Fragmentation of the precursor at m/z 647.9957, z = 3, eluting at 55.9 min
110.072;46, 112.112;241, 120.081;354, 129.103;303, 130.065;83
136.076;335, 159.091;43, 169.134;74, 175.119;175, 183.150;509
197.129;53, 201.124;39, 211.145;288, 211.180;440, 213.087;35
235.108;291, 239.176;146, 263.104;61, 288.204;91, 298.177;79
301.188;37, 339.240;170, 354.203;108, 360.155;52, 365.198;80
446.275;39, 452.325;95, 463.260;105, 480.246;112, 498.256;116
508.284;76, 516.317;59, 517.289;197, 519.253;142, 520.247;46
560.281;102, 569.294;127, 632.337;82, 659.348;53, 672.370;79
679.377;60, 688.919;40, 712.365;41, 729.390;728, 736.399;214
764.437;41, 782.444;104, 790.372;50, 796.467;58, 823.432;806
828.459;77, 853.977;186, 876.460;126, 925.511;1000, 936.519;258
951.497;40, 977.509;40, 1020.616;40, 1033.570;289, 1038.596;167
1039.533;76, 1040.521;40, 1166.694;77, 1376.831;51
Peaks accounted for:
175.119: y1 +R
519.253: y4 +TQD
632.337: y5 +I
729.390: y6 +P
365.198: y6++
876.460: y7 +F
790.372: b7
712.365: y6-NH3
120.081: imm. F
136.076: imm. Y
Proposed sequence: VNGIDYQLYFPITQDR - 90%
Formula: C89H132N22O27; Theoretical neutral mass: 1940.9632 Da; Precursor mass error: +1.1 ppm; Explained intensity: 21%; Bond coverage: 6 of 15; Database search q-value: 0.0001; Source protein: Small ribosomal subunit protein uS9m (MRPS9, P82933); Residues: 295-310; Protein's organism: Homo sapiens; Measured neutral mass: 1940.965 Da; Order taken from the database: V1-Q7, L8-Y9, T13-D15

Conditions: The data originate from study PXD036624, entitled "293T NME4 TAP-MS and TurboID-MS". Organism of origin: Homo sapiens. Sample details: strain: HEK293T; material: cells; treatment: bait: NME4. Digestion was done with trypsin. Recorded with HCD fragmentation (instrument: Q Exactive HF).